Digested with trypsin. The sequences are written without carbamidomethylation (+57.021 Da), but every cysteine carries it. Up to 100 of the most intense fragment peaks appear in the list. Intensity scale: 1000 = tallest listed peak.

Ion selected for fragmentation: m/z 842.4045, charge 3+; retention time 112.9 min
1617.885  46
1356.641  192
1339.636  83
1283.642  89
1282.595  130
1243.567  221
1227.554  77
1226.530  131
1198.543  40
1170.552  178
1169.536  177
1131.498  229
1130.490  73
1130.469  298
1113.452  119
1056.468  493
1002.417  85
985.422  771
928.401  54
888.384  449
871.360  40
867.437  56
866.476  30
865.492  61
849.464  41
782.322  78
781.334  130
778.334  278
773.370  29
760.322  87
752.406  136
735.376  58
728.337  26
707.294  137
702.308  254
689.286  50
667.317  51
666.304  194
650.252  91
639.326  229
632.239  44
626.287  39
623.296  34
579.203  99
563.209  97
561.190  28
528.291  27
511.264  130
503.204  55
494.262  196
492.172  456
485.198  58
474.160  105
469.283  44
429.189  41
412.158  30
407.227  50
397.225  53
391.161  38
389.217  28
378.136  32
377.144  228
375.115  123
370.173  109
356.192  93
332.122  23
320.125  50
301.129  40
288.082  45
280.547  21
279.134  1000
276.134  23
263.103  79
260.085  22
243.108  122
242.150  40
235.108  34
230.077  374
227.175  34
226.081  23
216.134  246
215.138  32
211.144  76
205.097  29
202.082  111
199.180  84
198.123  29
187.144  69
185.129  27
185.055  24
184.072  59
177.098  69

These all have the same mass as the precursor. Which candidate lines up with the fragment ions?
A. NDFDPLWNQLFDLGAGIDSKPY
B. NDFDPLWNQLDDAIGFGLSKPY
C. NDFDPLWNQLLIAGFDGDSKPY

NDFDPLWNQLLIAGFDGDSKPY, listed as C. A count of matched b and y ions gives 11 for A, 11 for B and 18 for C.

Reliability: firm
Matched peaks: 279.134 -> y2 +PY; 407.227 -> y3 +K; 494.262 -> y4 +S; 666.304 -> y6 +GD; 781.334 -> y7 +D; 928.401 -> y8 +F; 985.422 -> y9 +G; 1056.468 -> y10 +A; 1169.536 -> y11 +I; 230.077 -> b2 +ND; 377.144 -> b3 +F; 492.172 -> b4 +D; 702.308 -> b6 +PL; 888.384 -> b7 +W; 1002.417 -> b8 +N; 1130.490 -> b9 +Q; 1243.567 -> b10 +L; 1356.641 -> b11 +L; 389.217 -> y3-H2O; 474.160 -> b4-H2O; 871.360 -> b7-NH3; 1113.452 -> b9-NH3; 1226.530 -> b10-NH3; 1339.636 -> b11-NH3; 202.082 -> a2; 185.129 -> int(IA); 198.123 -> int(SK-H2O); 199.180 -> int(LL-CO); 205.097 -> int(GF); 211.144 -> int(PL); 216.134 -> int(SK); 227.175 -> int(LL); 235.108 -> int(DF-CO); 242.150 -> int(QL); 243.108 -> int(NQ); 260.085 -> int(GDS); 263.103 -> int(DF); 276.134 -> int(AGF); 288.082 -> int(DGD); 301.129 -> int(WN); 320.125 -> int(GFD); 356.192 -> int(NQL); 375.115 -> int(DGDS); 391.161 -> int(AGFD); 397.225 -> int(PLW); 429.189 -> int(WNQ); 511.264 -> int(PLWN); 639.326 -> int(PLWNQ); 752.406 -> int(PLWNQL)